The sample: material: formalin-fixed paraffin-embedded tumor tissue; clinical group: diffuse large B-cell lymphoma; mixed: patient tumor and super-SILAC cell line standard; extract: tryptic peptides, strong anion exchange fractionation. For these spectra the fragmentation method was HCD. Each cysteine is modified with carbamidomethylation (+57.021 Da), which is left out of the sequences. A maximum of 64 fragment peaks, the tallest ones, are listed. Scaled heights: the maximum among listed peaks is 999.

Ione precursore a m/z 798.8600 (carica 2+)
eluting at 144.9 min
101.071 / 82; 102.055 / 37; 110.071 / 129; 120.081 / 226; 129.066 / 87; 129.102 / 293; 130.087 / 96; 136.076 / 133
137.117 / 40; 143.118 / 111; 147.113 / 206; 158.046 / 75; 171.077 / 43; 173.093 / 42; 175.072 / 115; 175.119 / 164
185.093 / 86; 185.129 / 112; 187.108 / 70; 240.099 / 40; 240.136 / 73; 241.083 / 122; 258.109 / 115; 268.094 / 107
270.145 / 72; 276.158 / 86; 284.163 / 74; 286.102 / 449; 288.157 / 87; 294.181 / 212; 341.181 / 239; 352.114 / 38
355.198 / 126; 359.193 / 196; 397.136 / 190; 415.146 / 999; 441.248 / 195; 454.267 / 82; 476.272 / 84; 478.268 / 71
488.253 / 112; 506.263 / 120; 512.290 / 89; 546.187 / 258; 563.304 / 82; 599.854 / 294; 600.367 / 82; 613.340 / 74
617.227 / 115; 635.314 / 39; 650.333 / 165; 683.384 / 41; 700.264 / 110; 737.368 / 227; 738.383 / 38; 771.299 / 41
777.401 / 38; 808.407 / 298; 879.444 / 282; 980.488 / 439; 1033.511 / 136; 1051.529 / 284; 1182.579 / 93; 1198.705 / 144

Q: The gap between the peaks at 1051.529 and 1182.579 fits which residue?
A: The residue matching the gap of 131.050 is methionine (M), residue mass 131.040.

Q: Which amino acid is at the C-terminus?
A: Residue: lysine (K).

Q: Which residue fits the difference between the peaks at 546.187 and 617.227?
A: The gap amounts to 71.040; the matching residue is alanine (A) at residue mass 71.037.

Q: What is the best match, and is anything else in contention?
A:
  [+42.0106]-ENEMATAASSSSLEK	high, 99%

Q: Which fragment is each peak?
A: immonium E at 102.06; y1-H2O at 129.10; y1-NH3 at 130.09; y1 at 147.11; int. AT at 173.09; int. SS at 175.07; a2 at 258.11; b2-H2O at 268.09; int. SSL-H2O at 270.15; y2 at 276.16; b2 at 286.10; int. SSL at 288.16; b3-H2O at 397.14; b3 at 415.15; y4 at 476.27; b4 at 546.19; y5 at 563.30; b5 at 617.23; y6 at 650.33; b6-H2O at 700.26; y7 at 737.37; b7-H2O at 771.30; y8 at 808.41; y9 at 879.44; y10 at 980.49; y11-H2O at 1033.51; y11 at 1051.53; y12 at 1182.58

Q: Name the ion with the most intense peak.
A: The identity of the m/z 415.146 peak is b3: the first 3 residues (ENE), charge 1+.